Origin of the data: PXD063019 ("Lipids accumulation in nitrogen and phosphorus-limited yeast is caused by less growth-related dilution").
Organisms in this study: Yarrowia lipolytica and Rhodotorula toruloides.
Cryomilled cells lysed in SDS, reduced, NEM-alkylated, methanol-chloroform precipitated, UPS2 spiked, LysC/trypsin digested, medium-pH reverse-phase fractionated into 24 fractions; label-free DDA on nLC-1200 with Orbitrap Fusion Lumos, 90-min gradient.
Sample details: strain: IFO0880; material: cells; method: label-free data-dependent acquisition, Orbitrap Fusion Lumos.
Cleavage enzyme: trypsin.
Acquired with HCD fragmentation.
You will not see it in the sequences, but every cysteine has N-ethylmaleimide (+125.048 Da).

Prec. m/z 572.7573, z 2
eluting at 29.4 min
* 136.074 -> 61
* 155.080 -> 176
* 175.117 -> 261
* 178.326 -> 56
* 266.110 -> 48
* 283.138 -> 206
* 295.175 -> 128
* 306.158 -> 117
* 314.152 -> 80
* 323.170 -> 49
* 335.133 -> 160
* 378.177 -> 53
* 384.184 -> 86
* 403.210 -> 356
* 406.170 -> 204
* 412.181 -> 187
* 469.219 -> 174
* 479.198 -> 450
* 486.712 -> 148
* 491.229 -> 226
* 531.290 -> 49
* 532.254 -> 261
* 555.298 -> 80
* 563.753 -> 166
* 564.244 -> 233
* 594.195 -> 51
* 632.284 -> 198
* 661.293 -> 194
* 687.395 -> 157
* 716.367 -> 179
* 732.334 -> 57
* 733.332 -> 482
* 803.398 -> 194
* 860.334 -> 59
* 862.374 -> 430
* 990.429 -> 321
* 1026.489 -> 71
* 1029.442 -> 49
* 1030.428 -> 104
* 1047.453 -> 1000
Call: PGQETYYMR (prob. 0.99)
Elemental formula: C50H73N13O16S | Theoretical neutral mass: 1143.5019 Da | Error: -1.6 ppm | Matched intensity: 59% | Backbone bonds with an ion: 8 of 8 | Measured neutral mass: 1143.500 Da | Residues the ladder does not order: none
Assignments: 175.12 is y1; 306.16 is y2; 469.22 is y3; 632.28 is y4; 733.33 is y5; 862.37 is y6; 990.43 is y7; 1047.45 is y8; 155.08 is b2; 283.14 is b3; 412.18 is b4; 486.71 is y7-H2O++; 1029.44 is y8-H2O; 1030.43 is y8-NH3; 266.11 is b3-NH3; 384.18 is a4; 563.75 is precursor-H2O++; 564.24 is precursor-NH3++; 136.07 is imm. Y